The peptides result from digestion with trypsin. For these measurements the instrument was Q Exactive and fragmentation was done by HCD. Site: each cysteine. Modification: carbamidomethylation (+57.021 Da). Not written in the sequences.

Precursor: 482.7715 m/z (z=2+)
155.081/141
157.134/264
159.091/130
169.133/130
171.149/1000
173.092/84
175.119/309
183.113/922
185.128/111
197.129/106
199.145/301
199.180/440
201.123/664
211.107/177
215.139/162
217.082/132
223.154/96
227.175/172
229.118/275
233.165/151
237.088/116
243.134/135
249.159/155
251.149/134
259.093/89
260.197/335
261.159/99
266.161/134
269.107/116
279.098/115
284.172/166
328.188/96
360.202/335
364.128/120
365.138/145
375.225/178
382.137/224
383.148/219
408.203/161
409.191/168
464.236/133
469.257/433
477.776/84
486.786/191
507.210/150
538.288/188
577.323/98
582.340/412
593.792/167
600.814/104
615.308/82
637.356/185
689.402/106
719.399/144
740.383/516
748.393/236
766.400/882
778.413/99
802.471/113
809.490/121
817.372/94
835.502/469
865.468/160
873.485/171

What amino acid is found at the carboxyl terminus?
Lysine [K].

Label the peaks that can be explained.
a2 171.149
b2 199.145
y2 260.197
b3 328.188
y3 375.225
int. EVYD 507.210
y4 538.288
y5 637.356
y6-H2O 748.393
y6 766.400
y7 865.468

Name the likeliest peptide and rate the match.
VVEVYDLK 0.99

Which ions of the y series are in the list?
y2, y3, y4, y5, y6 and y7.